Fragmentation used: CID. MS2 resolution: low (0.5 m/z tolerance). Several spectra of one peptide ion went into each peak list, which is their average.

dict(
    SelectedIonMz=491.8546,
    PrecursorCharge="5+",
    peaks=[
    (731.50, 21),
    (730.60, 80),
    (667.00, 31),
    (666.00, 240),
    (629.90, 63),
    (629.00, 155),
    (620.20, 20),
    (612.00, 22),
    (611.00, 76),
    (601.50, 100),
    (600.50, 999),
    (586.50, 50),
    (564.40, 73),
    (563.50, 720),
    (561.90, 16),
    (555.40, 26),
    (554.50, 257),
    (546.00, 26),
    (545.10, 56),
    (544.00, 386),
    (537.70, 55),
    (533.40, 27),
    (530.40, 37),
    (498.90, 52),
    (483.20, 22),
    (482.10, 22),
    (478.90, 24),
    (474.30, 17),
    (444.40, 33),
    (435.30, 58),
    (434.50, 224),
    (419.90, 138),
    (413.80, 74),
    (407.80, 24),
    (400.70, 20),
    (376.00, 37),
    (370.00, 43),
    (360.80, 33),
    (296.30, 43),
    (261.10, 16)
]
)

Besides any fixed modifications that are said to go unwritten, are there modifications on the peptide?
Negative.

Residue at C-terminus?
Arginine (R).

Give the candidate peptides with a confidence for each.
VLHEEHVELLMEEFEFLRR - firm, 99%

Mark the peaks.
444.40 y3 +LRR, 434.50 y6^2 +FEF, 563.50 y8^2 +EE, 629.00 y9^2 +M, 419.90 y9^3, 544.00 b9^2, 600.50 b10^2 +L, 666.00 b11^2 +M

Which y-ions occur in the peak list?
y3, y6, y8 and y9.

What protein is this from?
Biliverdin reductase A (Blvra, P46844), residues 119 to 137.

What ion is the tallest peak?
m/z 600.50 corresponds to b10^2, i.e. the first 10 residues (VLHEEHVELL), charge 2+.